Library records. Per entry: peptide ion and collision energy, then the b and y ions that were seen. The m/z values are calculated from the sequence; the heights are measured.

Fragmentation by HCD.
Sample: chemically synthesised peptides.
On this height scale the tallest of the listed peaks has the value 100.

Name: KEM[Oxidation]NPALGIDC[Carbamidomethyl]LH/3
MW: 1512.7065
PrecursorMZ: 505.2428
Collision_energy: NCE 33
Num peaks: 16
156.077 100 y1
215.099 1 y3++
258.145 1 b2
260.115 1 b4++
269.161 9 y2
308.642 4 b5++
344.160 2 b6++
414.208 1 y7++
429.191 4 y3
519.223 47 b4
544.218 12 y4
657.302 3 y5
687.313 13 b6
714.324 17 y6
827.408 8 y7
857.419 2 b8

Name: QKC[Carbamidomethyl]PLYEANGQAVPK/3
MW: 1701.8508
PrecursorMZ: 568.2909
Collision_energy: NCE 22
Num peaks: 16
147.113 27 y1
244.166 100 y2
392.719 7 y8++
395.699 16 b6++
460.221 38 b7++
495.739 26 b8++
538.772 9 y10++
599.351 32 y6
645.301 7 b11++
680.819 22 b12++
713.394 54 y7
723.856 21 y13++
730.354 42 b13++
784.431 56 y8
913.474 40 y9
1076.537 12 y10

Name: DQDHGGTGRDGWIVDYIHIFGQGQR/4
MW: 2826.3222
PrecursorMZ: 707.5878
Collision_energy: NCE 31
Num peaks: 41
175.119 6 y1
244.093 8 b2
303.178 1 y2
359.120 4 b3
360.199 4 y3
403.219 2 y7++
462.700 2 b9++
465.873 1 b13+++
471.749 38 y8++
488.258 4 y4
496.179 8 b4
520.213 3 b10++
528.291 3 y9++
545.279 32 y5
548.724 1 b11++
553.200 3 b5
609.823 11 y10++
610.222 1 b6
629.287 1 b17+++
641.763 8 b12++
667.336 3 y11++
674.973 39 b18+++
692.347 100 y6
698.305 13 b13++
706.361 2 y18+++
711.269 1 b7
712.668 8 b19+++
716.870 4 y12++
747.840 6 b14++
759.050 3 y20+++
761.691 3 b20+++
773.412 3 y13++
778.058 14 y21+++
805.353 33 b15++
823.384 1 b22+++
823.744 7 y22+++
862.086 6 y23+++
886.885 31 b16++
942.490 16 y8
943.427 24 b17++
1055.574 1 y9